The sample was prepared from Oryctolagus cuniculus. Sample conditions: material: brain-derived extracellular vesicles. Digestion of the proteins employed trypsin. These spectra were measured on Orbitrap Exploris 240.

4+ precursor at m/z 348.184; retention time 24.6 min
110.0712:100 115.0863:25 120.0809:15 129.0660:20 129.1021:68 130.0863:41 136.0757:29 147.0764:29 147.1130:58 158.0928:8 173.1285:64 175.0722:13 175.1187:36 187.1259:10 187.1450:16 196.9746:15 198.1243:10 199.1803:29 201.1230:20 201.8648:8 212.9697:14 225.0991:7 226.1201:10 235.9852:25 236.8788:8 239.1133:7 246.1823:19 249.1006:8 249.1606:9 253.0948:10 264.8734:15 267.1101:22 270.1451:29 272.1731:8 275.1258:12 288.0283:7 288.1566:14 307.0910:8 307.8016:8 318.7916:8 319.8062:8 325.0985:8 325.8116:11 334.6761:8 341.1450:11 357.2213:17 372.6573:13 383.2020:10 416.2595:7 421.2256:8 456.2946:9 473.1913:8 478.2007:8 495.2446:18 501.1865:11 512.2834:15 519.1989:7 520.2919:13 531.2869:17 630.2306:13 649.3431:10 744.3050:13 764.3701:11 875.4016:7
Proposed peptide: SSIIPQDHHEVK
Chance of being right: 0.99
Not ruled out: none in contention
PTMs: none | Chemical formula: C60H96N18O20 | Calculated mass: 1388.7048 Da | Bond coverage: 8 of 11 | Protein: Dmx like 2 (DMXL2, G1SQ12) | Species: Oryctolagus cuniculus | Precursor neutral mass: 1388.707 Da
Interpreted peaks: imm(H) (110.0712), y1-H2O+ (129.1021), y1-NH3+ (130.0863), a2+ (147.0764), y1+ (147.1130), b2+ (175.0722), y2+ (246.1823), b3-H2O+ (270.1451), b3+ (288.1566), int PQD (341.1450), y8++ (495.2446), y4+ (512.2834), int DHHE (519.1989), y5+ (649.3431), int PQDHHE (744.3050), y6+ (764.3701), y7-NH3+ (875.4016)